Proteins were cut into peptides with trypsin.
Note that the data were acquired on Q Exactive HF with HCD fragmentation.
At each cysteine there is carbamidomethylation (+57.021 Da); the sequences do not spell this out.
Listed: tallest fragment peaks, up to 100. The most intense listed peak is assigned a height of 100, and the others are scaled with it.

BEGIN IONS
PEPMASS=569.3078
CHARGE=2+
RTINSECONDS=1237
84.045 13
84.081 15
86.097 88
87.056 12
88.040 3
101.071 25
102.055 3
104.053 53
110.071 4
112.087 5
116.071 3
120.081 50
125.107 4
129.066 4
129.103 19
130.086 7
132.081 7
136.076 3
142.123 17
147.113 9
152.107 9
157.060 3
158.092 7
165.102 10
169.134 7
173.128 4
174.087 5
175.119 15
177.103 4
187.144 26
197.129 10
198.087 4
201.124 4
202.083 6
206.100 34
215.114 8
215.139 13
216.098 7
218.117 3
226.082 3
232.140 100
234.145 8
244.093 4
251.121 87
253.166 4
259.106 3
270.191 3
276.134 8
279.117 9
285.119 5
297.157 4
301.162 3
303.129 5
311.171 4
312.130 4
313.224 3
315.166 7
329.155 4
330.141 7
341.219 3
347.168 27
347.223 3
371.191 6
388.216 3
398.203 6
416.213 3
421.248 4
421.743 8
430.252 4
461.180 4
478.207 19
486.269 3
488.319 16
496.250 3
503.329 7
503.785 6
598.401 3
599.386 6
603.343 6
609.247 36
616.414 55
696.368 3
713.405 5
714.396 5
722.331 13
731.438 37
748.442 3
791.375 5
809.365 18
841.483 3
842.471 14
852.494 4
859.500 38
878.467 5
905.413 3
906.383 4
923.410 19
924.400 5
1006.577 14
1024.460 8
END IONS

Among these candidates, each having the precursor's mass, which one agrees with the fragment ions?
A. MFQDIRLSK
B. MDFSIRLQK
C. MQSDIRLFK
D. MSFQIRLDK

Candidate A. Ion types: b and y; matched: 13 for A, 4 for B, 4 for C and 4 for D.

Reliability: near certain, 99%
Peak annotations:
147.113: y1
234.145: y2
347.223: y3
503.329: y4
616.414: y5
731.438: y6
859.500: y7
430.252: y7^2
1006.577: y8
503.785: y8^2
279.117: b2
791.375: b6
496.250: b8^2
129.103: y1-H2O
130.086: y1-NH3
598.401: y5-H2O
599.386: y5-NH3
841.483: y7-H2O
842.471: y7-NH3
421.248: y7-H2O^2
421.743: y7-NH3^2
251.121: a2
173.128: internal-LS-CO
201.124: internal-LS
216.098: internal-QD-CO
244.093: internal-QD
270.191: internal-IR
276.134: internal-FQ
84.045: imm Q-NH3
84.081: imm K-NH3
86.097: imm L/I
88.040: imm D
101.071: imm Q
104.053: imm M
112.087: imm R-NH3
120.081: imm F